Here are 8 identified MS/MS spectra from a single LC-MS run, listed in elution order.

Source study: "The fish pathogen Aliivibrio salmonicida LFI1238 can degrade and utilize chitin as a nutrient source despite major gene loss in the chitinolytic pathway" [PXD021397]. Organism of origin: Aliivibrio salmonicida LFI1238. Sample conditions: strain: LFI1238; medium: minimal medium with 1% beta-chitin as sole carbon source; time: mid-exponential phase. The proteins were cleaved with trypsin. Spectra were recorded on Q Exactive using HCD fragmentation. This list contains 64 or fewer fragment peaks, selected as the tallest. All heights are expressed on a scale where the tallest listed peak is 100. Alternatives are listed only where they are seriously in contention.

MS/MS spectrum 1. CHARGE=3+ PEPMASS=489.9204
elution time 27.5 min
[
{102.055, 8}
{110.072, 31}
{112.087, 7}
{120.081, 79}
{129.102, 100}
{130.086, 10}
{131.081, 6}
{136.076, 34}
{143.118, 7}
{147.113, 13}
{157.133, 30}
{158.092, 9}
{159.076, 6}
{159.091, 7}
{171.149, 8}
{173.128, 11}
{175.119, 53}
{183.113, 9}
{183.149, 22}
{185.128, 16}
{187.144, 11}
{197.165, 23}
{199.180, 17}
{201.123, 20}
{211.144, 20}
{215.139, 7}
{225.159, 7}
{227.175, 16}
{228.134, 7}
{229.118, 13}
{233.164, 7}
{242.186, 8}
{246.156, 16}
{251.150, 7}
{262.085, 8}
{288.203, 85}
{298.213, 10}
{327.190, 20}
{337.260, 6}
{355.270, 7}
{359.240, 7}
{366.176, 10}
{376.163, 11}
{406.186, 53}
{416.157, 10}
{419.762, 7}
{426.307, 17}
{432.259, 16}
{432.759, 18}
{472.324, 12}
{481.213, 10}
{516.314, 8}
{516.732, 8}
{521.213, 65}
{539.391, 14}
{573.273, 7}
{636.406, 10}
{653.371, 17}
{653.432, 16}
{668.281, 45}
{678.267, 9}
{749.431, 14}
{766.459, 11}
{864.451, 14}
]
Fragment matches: 112.09 immonium R-NH3, 120.08 immonium F, 158.09 y1-NH3, 175.12 y1, 225.16 b2-NH3, 242.19 b2, 246.16 y2, 298.21 LLA internal, 337.26 b3-H2O, 355.27 b3, 406.19 y3, 426.31 b4, 521.21 y4, 539.39 b5, 636.41 b6-NH3, 653.43 b6, 668.28 y5
Best hit: KLLALNM(ox)FDC(cam)AR
Conf.: confident, 99%
Runners-up: n/a
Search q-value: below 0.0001; Protein: asparagine synthase (glutamine-hydrolyzing) (asnB, B6EHL2); Precursor neutral mass: 1466.739 Da

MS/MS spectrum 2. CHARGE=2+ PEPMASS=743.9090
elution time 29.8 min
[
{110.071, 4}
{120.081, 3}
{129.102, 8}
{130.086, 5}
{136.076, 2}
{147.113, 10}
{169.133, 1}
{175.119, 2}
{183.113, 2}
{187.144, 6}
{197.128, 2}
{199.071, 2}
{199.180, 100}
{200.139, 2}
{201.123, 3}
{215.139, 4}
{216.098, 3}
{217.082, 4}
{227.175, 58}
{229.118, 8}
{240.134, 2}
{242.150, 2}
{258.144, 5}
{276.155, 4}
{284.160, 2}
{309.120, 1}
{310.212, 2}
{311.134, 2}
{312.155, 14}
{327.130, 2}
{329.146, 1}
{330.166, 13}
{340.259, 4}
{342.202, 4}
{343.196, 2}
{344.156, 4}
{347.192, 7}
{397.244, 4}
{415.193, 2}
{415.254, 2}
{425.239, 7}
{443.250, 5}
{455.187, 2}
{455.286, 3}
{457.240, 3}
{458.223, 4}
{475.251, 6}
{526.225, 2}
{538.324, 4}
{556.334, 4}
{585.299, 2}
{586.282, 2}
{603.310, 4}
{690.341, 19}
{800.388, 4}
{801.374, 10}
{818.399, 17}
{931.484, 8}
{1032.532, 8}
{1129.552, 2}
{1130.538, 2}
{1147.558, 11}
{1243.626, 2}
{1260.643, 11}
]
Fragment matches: 129.10 y1-H2O, 130.09 y1-NH3, 147.11 y1, 187.14 TI-CO internal, 197.13 TI-H2O internal, 199.07 DT-H2O internal, 199.18 a2, 201.12 LD-CO internal, 215.14 TI internal, 216.10 QS internal, 217.08 DT internal, 227.18 b2, 229.12 LD internal, 242.15 IQ internal, 258.14 y2-H2O, 276.16 y2, 311.13 QAE-H2O internal, 329.15 QAE internal, 330.17 y3-NH3, 340.26 b3, 342.20 ILD internal, 343.20 TIQ internal, 344.16 QSQ internal, 347.19 y3, 415.19 SQQA internal, 443.25 ILDT internal, 455.29 b4, 457.24 y4-H2O, 458.22 y4-NH3, 475.25 y4, 538.32 b5-H2O, 556.33 b5, 585.30 y5-H2O, 586.28 y5-NH3, 603.31 y5, 690.34 y6, 800.39 y7-H2O, 801.37 y7-NH3, 818.40 y7, 931.48 y8, 1032.53 y9, 1129.55 y10-H2O, 1130.54 y10-NH3, 1147.56 y10, 1243.63 y11-NH3, 1260.64 y11
Best hit: LILDTIQSQQAEK
Conf.: confident, 99%
Runners-up: n/a
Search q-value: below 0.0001; Protein: Chaperone SurA (surA, B6EL50); Precursor neutral mass: 1485.803 Da

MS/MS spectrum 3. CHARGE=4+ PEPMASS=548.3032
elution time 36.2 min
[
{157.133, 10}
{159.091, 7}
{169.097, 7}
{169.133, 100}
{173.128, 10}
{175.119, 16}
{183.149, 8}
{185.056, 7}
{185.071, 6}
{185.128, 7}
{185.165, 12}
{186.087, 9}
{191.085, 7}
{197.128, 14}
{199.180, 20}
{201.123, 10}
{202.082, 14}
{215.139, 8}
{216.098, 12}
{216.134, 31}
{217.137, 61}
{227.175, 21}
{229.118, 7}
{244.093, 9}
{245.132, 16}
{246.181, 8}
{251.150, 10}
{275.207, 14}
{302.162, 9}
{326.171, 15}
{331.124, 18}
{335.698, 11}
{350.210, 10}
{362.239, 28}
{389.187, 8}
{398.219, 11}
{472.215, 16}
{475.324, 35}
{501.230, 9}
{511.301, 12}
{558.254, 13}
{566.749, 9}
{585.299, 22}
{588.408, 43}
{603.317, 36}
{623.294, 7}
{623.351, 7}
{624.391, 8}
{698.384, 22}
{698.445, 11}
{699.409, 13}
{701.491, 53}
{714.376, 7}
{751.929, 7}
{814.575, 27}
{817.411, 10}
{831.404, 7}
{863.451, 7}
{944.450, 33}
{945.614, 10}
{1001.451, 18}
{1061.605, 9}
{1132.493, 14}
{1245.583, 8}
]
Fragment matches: 217.14 a2, 245.13 b2, 275.21 y2, 331.12 SNE internal, 362.24 y3, 475.32 y4, 588.41 y5, 623.29 b11^2, 701.49 y6, 751.93 y13^2, 814.58 y7, 945.61 y8, 1245.58 b11
Best hit: LMSNEIKGDQEMILLLSKK
Conf.: confident, 99%
Runners-up: n/a
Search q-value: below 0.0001; Protein: Fumarate and nitrate reduction regulatory protein (fnr, B6ELT8); Precursor neutral mass: 2189.184 Da

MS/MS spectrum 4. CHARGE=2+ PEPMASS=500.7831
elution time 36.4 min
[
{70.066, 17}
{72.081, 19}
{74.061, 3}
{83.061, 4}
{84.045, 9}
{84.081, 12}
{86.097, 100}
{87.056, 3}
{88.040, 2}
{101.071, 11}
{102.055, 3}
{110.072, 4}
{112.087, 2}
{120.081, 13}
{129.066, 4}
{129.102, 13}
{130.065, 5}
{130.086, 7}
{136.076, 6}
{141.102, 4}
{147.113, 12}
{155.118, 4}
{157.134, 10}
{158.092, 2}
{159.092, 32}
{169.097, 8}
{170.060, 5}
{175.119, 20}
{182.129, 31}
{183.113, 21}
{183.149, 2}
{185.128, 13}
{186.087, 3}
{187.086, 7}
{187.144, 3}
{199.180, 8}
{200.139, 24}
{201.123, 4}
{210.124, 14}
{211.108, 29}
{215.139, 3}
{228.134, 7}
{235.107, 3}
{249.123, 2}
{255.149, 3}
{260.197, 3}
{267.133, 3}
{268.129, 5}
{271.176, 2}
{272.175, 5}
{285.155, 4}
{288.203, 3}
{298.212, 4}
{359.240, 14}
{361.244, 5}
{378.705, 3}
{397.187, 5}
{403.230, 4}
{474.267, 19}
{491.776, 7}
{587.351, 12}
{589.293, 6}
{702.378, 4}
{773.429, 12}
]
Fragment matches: 72.08 immonium V, 84.05 immonium Q-NH3, 86.10 immonium L/I, 88.04 immonium D, 101.07 a1, 112.09 immonium R-NH3, 157.13 AL-CO internal, 158.09 y1-NH3, 159.09 immonium W, 175.12 y1, 185.13 AL internal, 200.14 a2, 210.12 b2-H2O, 211.11 b2-NH3, 228.13 b2, 271.18 y2-NH3, 288.20 y2, 359.24 y3, 378.71 y6-NH3^2, 397.19 b3-NH3, 474.27 y4, 491.78 parent-H2O^2, 587.35 y5, 773.43 y6
Best hit: QVWIDALR
Conf.: confident, 99%
Runners-up: n/a
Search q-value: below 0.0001; Protein: 6-phosphogluconate dehydrogenase, decarboxylating (gnd, B6ERV5); Precursor neutral mass: 999.552 Da

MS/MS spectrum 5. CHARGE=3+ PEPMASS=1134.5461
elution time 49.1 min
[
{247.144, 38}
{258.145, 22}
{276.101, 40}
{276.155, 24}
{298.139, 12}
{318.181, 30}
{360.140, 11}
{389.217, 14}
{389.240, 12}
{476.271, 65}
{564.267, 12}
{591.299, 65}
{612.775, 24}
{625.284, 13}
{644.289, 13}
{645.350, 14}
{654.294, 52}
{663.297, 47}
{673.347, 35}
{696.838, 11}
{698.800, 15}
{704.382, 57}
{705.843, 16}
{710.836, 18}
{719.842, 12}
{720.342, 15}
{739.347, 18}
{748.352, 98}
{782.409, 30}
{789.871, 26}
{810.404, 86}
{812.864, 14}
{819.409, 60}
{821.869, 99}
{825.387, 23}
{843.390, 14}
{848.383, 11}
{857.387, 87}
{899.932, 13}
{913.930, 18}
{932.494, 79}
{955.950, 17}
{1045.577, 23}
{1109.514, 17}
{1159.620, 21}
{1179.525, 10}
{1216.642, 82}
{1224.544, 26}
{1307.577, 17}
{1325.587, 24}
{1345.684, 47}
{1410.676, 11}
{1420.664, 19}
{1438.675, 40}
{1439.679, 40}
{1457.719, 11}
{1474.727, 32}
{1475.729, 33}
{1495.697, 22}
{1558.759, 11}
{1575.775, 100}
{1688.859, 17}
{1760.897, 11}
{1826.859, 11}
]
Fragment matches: 247.14 b2, 258.15 y2-H2O, 276.10 GM(ox)A internal, 276.16 y2, 318.18 b3, 360.14 TEE internal, 389.22 b4, 389.24 y3, 476.27 y4, 591.30 y5, 612.78 b11^2, 645.35 a6, 654.29 b12-H2O^2, 663.30 b12^2, 673.35 b6, 704.38 y6, 710.84 b13-H2O^2, 719.84 b13^2, 720.34 b13^2+i, 739.35 b14-H2O^2, 748.35 b14^2, 782.41 a7, 810.40 b7, 812.86 b15-H2O^2, 819.41 y7, 821.87 b15^2, 848.38 b16-H2O^2, 857.39 b16^2, 913.93 b17^2, 932.49 y8, 1045.58 y9, 1109.51 b10, 1159.62 y10, 1216.64 y11, 1224.54 b11, 1307.58 b12-H2O, 1325.59 b12, 1345.68 y12, 1410.68 a13, 1420.66 b13-H2O, 1438.68 b13, 1439.68 b13+i, 1474.73 y13, 1475.73 y13+i, 1495.70 b14, 1558.76 y14-NH3, 1575.78 y14, 1688.86 y15, 1826.86 b17
Best hit: FVAAFHHPSDDTIGM(ox)AITEEGNILDIDSLEK
Conf.: confident, 99%
Runners-up: n/a
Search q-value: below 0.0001; Protein: Extracellular protein (VSAL_II0252, B6EQM9); Precursor neutral mass: 3400.616 Da

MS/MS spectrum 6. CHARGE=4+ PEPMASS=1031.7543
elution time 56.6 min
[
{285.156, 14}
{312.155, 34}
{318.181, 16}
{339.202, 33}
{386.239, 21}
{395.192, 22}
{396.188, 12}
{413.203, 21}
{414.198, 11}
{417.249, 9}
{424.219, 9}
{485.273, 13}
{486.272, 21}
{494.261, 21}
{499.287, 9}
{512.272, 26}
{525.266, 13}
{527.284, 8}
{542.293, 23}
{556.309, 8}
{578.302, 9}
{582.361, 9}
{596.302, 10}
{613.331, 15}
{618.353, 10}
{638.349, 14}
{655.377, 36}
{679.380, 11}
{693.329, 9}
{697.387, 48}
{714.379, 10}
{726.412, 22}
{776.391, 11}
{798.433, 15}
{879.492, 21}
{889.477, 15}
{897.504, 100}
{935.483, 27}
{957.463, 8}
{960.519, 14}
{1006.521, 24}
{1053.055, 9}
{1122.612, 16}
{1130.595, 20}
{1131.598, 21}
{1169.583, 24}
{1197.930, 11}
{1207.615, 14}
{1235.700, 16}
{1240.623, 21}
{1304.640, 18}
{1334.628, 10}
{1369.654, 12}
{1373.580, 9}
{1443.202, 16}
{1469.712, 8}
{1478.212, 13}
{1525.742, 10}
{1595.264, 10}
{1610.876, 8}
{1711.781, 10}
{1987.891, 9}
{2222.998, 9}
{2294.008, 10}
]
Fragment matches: 285.16 NLG internal, 312.16 PVD internal, 318.18 GLF internal, 339.20 PQI internal, 386.24 b4, 413.20 PVDT internal, 414.20 ENLG internal, 485.27 KENL internal, 486.27 PQIF internal, 512.27 PVDTV internal, 582.36 b6, 618.35 b12^2, 679.38 b7-H2O, 697.39 b7, 714.38 PQIFID internal, 798.43 b8, 879.49 b9-H2O, 897.50 b9, 935.48 y8, 1006.52 y9, 1122.61 b11, 1169.58 y10, 1235.70 b12, 1240.62 y11, 1304.64 b24^2, 1369.65 y12, 1469.71 b27-NH3^2, 1478.21 b27^2, 1595.26 b29^2, 1610.88 b15
Best hit: TVGKPVDTVPQIFIDQDHIGGC(cam)TEFEAYAKENLGLFD
Conf.: fairly confident, 90%
Runners-up: n/a
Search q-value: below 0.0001; Protein: Glutaredoxin 1 (grxA, B6EHQ4); Precursor neutral mass: 4122.988 Da

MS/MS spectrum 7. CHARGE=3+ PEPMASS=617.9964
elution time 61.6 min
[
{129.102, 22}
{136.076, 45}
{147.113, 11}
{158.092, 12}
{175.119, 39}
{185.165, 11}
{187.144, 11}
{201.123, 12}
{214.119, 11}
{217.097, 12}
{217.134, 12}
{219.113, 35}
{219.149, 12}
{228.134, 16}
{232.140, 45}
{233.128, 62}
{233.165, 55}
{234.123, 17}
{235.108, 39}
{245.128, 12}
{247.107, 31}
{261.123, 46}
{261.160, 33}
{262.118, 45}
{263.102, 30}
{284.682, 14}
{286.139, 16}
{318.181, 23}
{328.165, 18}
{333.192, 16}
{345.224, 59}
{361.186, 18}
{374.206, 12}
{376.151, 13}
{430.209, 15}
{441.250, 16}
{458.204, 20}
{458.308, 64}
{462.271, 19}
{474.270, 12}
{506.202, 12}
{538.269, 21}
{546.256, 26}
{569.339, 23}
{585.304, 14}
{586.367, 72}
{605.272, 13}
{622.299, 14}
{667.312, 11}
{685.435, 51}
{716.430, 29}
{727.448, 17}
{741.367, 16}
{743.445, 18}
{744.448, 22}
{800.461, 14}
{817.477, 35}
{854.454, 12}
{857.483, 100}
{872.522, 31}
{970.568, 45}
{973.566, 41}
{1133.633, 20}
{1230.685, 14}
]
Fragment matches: 136.08 immonium Y, 158.09 y1-NH3, 175.12 y1, 214.12 VN internal, 217.13 FP-CO internal, 228.13 VQ internal, 232.14 y2, 233.13 PY-CO internal, 234.12 a3, 245.13 FP internal, 261.12 PY internal, 262.12 b3, 286.14 LGD internal, 333.19 a4, 345.22 y3, 361.19 b4, 374.21 PYL internal, 458.20 b5-NH3, 458.31 y4, 546.26 PYLGD internal, 569.34 y5-NH3, 586.37 y5, 605.27 b6-NH3, 622.30 b6, 685.44 y6, 800.46 y7, 857.48 y8, 970.57 y9, 1133.63 y10, 1230.69 y11
Best hit: GGFVNFPYLGDVQLLGR
Conf.: confident, 99%
Runners-up: n/a
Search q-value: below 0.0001; Protein: Polysaccharide biosynthesis/export protein (VSAL_I0458, B6EM62); Precursor neutral mass: 1850.967 Da
Likely interfering peptide: LFGVTTLDVIR (2+), giving 261.16 b2, 318.18 b3, 716.43 y6, 817.48 y7, 973.57 y9

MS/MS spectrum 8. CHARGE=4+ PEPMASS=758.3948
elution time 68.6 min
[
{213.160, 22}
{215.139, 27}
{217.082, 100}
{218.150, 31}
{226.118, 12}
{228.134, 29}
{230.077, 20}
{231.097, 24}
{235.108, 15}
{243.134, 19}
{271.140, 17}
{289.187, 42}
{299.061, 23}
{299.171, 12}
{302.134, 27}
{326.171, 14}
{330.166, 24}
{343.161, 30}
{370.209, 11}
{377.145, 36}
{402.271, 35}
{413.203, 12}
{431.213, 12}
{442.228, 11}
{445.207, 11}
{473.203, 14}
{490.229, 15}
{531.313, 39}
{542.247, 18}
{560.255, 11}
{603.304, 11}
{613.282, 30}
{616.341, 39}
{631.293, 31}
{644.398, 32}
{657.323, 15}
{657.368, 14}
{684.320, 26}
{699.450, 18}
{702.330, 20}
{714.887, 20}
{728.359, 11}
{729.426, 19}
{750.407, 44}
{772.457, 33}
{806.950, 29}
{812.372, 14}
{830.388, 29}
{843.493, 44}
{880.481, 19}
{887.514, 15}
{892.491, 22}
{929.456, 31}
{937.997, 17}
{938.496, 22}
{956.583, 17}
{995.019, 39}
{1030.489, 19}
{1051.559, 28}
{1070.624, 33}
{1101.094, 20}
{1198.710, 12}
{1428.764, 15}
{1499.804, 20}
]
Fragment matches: 213.16 VL internal, 215.14 LT internal, 217.08 b2, 218.15 y2, 228.13 QV internal, 230.08 ND internal, 231.10 TE internal, 243.13 EL internal, 271.14 AAQ internal, 289.19 y3, 299.17 AQV internal, 302.13 TEA internal, 330.17 b3, 343.16 LND internal, 370.21 AAQV internal, 377.15 NDF internal, 402.27 y4, 413.20 b4-H2O, 431.21 b4, 442.23 VLND internal, 490.23 LNDF internal, 531.31 y5, 542.25 b5-H2O, 560.26 b5, 613.28 b6-H2O, 631.29 b6, 644.40 y6, 684.32 b7-H2O, 702.33 b7, 714.89 y13^2, 750.41 y14^2, 772.46 y7, 806.95 y15^2, 812.37 b8-H2O, 830.39 b8, 843.49 y8, 880.48 y16^2, 929.46 b9, 938.00 y17^2, 938.50 y17^2+i, 956.58 y9, 995.02 y18^2, 1051.56 y19^2, 1070.62 y10, 1101.09 y20^2, 1198.71 y11, 1428.76 y13, 1499.80 y14
Best hit: SELTEAAQVLNDFLADDKNLAQIELAAK
Conf.: confident, 99%
Runners-up: n/a
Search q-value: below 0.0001; Protein: Phosphoheptose isomerase (gmhA, B6EJU6); Precursor neutral mass: 3029.550 Da